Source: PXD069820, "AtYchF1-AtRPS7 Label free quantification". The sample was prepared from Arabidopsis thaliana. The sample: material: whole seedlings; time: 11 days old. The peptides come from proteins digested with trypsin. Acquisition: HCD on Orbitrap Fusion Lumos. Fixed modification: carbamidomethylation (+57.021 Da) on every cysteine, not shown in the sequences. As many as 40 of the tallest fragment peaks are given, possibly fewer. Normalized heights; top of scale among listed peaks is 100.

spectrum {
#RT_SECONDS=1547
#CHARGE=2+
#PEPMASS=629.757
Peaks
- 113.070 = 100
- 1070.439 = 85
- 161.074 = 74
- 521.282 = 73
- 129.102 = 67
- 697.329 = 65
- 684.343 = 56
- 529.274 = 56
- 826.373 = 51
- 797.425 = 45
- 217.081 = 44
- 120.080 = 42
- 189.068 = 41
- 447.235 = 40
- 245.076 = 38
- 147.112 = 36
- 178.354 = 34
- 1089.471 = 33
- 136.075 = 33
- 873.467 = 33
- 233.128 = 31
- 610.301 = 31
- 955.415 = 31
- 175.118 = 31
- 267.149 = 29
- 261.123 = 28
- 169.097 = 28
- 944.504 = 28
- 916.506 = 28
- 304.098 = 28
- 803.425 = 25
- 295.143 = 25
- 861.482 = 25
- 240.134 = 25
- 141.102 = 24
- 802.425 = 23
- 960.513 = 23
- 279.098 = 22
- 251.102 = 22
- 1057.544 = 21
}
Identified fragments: y1 at 147.112, y4 at 447.235, y5 at 610.301, y6 at 697.329, y7 at 826.373, y8 at 955.415, y9 at 1070.439, b2 at 189.068, b3 at 304.098, y1-H2O at 129.102, a2 at 161.074, imm Y at 136.075
ID: GMDEESYGGWK
ID confidence: near certain
Modifications: none
Theoretical neutral mass: 1257.4972 Da
Explained intensity: 37%
Cleavages seen: 7 of 10
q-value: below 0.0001
Measured neutral mass: 1257.499 Da
Residues the ladder does not order: G1-M2, G8-W10